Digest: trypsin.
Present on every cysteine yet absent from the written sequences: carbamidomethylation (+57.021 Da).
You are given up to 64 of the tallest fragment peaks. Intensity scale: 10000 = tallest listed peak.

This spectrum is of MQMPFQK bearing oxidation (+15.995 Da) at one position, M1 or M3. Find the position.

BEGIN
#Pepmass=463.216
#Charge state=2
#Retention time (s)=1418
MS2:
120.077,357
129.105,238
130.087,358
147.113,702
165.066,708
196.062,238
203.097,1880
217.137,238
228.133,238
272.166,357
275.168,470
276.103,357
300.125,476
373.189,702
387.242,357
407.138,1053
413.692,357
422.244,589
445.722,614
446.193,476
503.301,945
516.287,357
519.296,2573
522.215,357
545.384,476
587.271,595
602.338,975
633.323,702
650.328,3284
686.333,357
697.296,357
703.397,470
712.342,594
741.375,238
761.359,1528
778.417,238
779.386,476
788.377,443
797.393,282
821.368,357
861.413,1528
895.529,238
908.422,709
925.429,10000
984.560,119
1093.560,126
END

Site assignment: M1 (M[+15.9949]QMPFQK). Looking at b2 at 276.103 and y5 at 650.328, the match is with M1, not with M3.

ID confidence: high
Identified fragments: {"147.11": "y1 +K", "275.17": "y2 +Q", "422.24": "y3 +F", "519.30": "y4 +P", "650.33": "y5 +M", "276.10": "b2 +M[+15.9949]Q", "407.14": "b3 +M", "130.09": "y1-NH3", "761.36": "y6-NH3", "925.43": "prec", "373.19": "int PFQ"}